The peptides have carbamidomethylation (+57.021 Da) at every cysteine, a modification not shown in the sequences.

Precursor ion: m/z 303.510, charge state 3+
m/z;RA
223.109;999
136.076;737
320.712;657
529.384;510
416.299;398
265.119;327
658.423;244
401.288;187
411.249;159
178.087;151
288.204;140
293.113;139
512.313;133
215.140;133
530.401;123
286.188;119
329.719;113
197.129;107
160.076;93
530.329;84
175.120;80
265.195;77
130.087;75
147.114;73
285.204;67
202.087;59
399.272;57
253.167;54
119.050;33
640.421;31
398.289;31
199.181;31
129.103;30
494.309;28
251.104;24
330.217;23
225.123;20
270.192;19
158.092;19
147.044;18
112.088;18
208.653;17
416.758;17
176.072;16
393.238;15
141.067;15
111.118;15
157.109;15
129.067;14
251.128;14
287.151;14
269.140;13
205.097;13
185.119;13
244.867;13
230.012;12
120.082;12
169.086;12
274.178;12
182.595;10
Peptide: SYELIRK [good]
Formula: C41H69N11O12 | Calculated monoisotopic mass: 907.5127 Da | Matched intensity: 74% | Bond coverage: 5 of 6 | From protein: Inositol-tetrakisphosphate 1-kinase (ITPK1, Q13572) | Protein's organism: Homo sapiens | Neutral mass: 907.508 Da | Residues the ladder does not order: I5-R6
Peak identities: 223.109 (a(2)+), 136.076 (Y immonium), 320.712 (y(5)-H2O++), 529.384 (y(4)+), 416.299 (y(3)+), 265.119 (int YE-CO), 658.423 (y(5)+), 411.249 (y(6)++), 293.113 (int YE), 286.188 (y(2)-NH3+), 329.719 (y(5)++), 265.195 (y(4)++), 130.087 (y(1)-NH3+), 147.114 (y(1)+), 285.204 (y(2)-H2O+), 399.272 (y(3)-NH3+), 640.421 (y(5)-H2O+), 398.289 (y(3)-H2O+), 129.103 (y(1)-H2O+), 251.104 (b(2)+), 270.192 (int IR), 112.088 (R-NH3 immonium), 208.653 (y(3)++)

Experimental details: The sample was obtained from Homo sapiens. Protease: trypsin. Fragmented using HCD.